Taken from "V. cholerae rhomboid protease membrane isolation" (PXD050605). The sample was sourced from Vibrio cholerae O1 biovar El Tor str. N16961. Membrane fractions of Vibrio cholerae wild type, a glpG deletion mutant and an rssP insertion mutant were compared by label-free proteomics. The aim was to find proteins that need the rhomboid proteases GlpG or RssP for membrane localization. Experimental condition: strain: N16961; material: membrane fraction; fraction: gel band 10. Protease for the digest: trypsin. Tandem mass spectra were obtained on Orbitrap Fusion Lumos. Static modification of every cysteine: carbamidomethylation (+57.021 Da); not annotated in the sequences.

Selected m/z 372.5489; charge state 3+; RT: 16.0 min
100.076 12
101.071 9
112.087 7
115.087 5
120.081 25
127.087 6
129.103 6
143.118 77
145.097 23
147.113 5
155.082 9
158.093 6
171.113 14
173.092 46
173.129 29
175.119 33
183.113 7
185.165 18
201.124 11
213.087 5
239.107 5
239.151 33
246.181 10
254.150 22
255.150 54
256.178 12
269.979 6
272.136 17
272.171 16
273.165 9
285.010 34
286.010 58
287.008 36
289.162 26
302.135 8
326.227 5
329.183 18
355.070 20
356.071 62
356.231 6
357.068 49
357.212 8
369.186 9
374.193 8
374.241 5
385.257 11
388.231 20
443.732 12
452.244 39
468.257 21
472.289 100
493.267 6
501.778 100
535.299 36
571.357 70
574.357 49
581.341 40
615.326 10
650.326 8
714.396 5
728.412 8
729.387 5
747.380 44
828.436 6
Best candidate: LVRPDFVNR [99%]
Elemental formula: C50H82N16O13
Monoisotopic mass: 1114.6247 Da
Precursor mass error: +0.1 ppm
Explained intensity: 33%
Backbone bonds with an ion: 8 of 8
From protein: Ribonuclease E (rne, Q9KQG8)
Stretches of unproven order: none
What each peak is: {"imm R-NH3": 112.087, "imm F": 120.081, "y1-NH3": 158.093, "y1": 175.119, "a2": 185.165, "y2-NH3": 272.136, "y2": 289.162, "int RPD": 369.186, "y6²⁺": 374.193, "y3": 388.231, "y7-NH3²⁺": 443.732, "y7²⁺": 452.244, "int VRPD": 468.257, "y8-NH3²⁺": 493.267, "y8²⁺": 501.778, "y4": 535.299, "b5": 581.341, "y5": 650.326, "b6": 728.412, "y6": 747.380}